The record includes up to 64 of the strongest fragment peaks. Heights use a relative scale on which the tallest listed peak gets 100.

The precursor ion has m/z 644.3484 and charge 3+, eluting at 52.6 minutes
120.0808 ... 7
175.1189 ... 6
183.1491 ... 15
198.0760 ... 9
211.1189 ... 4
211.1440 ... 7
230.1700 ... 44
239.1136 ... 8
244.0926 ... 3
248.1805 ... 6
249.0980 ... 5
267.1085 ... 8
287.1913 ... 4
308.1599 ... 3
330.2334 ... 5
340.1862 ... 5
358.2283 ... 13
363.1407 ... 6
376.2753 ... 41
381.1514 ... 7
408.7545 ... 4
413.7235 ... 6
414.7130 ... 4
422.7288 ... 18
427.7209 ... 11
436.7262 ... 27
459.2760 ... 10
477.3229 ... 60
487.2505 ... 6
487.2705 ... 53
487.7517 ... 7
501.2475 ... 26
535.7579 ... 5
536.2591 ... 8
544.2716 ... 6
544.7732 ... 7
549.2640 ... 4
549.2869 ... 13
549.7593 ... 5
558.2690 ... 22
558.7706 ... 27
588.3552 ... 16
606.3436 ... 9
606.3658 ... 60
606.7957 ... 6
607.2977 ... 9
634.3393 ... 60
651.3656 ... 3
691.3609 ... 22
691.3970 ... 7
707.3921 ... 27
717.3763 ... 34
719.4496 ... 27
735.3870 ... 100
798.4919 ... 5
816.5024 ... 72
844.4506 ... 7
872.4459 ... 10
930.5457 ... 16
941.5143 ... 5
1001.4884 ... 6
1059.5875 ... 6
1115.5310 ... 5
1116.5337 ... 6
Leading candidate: (+229.16)-GAEFTHENPLETK(+229.16) [firm, 99%]
PTMs: a TMT 6/10/11-plex tag on the N-terminus and a TMT 6/10/11-plex tag on K13
Chemical formula: C80[13C]8H137N19[15N]2O27
Calculated monoisotopic mass: 1930.0202 Da
Intensity explained: 87%
Cleavages seen: 12 of 12
Measured neutral mass: 1930.023 Da
Stretches of unproven order: none
Marked peaks:
b5: 735.3870
y5: 816.5024
b4: 634.3393
y2: 477.3229
y3: 606.3658
b3: 487.2705
cleaved tag: 230.1700
y1: 376.2753
b5-H2O: 717.3763
b8(2+) M+1: 558.7706
b6(2+): 436.7262
y4: 719.4496
a5: 707.3921
b7(2+): 501.2475
b8(2+): 558.2690
y6: 930.5457
y3-H2O: 588.3552
internal-PL-CO: 183.1491
b2: 358.2283
b6-H2O(2+): 427.7209
a3: 459.2760
b6: 872.4459
a4: 606.3436
b9(2+) M+1: 607.2977
internal-HE: 267.1085
internal-TH: 239.1136
immonium F: 120.0808
internal-HEN: 381.1514
internal-PL: 211.1440
a6: 844.4506
y7: 1059.5875
b9(2+): 606.7957
internal-HEN-H2O: 363.1407
b8 M+1: 1116.5337
b7: 1001.4884
a2: 330.2334
b8: 1115.5310
internal-HE-H2O: 249.0980
b8-NH3(2+): 549.7593
internal-PLE: 340.1862
y5-H2O: 798.4919
b8-H2O(2+): 549.2640
b1: 287.1913
y5(2+): 408.7545
internal-TH-CO: 211.1189
internal-EN: 244.0926

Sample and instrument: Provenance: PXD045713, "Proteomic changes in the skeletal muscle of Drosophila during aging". Sample: Drosophila melanogaster. Conditions of this sample: run type: fraction series; strain: w1118; material: thorax (skeletal muscle), male; mixed conditions: age 1 week and 8 weeks; fraction: 8. Proteolysis: trypsin. Instrument = Orbitrap Fusion; fragmentation = HCD.